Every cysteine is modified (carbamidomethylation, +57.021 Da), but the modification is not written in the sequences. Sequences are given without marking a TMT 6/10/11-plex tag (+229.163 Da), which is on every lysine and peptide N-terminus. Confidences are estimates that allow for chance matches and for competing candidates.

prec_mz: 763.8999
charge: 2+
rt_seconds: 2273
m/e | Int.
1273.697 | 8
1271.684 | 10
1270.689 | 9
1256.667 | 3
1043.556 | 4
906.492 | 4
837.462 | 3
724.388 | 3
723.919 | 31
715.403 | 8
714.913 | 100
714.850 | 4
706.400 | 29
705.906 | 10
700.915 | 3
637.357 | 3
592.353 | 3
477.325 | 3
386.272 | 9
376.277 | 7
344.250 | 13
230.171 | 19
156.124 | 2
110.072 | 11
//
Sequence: RHS[Phospho]LSCTK (prob. 0.98)
Molecular formula: C55[13C]8H110N17[15N]2O20PS; Theoretical neutral mass: 1525.7842 Da; Explained intensity: 56%; Bond coverage: 5 of 7; Source protein: Huntingtin (Htt, P42859); Location: 1839-1846; Precursor neutral mass: 1525.785 Da; Residues whose order the peaks leave open: H2-L4
Peak annotations: 110.072 (imm H); 230.171 (tag ion); 376.277 (y(1)); 386.272 (b(1)); 477.325 (y(2)); 592.353 (b(3)-H3PO4); 637.357 (y(3)); 714.913 (precursor-H3PO4(2+)); 724.388 (y(4)); 906.492 (y(6)-H3PO4); 1043.556 (y(7)-H3PO4)

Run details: The sample is from Mus musculus. Protease for the digest: trypsin. These are HCD spectra.